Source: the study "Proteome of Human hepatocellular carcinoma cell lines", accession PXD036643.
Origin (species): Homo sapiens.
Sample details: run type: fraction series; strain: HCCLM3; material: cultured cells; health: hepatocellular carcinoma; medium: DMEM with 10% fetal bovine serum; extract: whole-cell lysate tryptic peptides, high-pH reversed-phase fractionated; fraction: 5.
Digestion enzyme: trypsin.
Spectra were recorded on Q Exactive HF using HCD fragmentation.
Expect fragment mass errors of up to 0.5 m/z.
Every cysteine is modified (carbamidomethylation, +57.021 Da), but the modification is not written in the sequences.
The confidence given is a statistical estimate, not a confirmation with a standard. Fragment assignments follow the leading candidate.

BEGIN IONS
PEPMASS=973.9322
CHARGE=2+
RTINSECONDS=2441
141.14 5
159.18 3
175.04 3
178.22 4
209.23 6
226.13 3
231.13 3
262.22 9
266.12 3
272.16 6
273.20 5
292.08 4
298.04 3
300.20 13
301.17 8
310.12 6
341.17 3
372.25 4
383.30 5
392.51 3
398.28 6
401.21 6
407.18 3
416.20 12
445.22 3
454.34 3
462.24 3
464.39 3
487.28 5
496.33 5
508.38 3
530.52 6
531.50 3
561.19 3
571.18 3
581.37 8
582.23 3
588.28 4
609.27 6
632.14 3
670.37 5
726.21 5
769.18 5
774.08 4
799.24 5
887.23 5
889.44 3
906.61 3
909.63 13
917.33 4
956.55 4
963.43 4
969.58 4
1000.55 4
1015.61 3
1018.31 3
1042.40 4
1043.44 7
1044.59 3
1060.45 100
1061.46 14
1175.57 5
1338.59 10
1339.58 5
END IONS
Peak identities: y1 = 175.04, y2 = 262.22, y4 = 462.24, y6 = 769.18, y8 = 963.43, y9 = 1060.45, y10 = 1175.57, y10++ = 588.28, b2 = 300.20, b3 = 401.21, y4-NH3 = 445.22, y7-NH3 = 889.44, y9-H2O = 1042.40, y9-NH3 = 1043.44, b3-H2O = 383.30, b4-H2O = 454.34, a2 = 272.16, a5 = 581.37, y11 or b11 = 1338.59, imm. W = 159.18, y9-NH3 isotope = 1044.59, y9 isotope = 1061.46
Best hit: IWTAHYDPGHCFAESR
Certainty: 99%
Other candidates: none
Molecular formula: C87H119N25O25S; Calculated mass: 1945.8530 Da; Backbone bonds with an ion: 9 of 15; Neutral mass: 1945.850 Da; Order not shown by the fragments: I1-W2, A4-Y6, G9-H10, C11-F12, A13-E14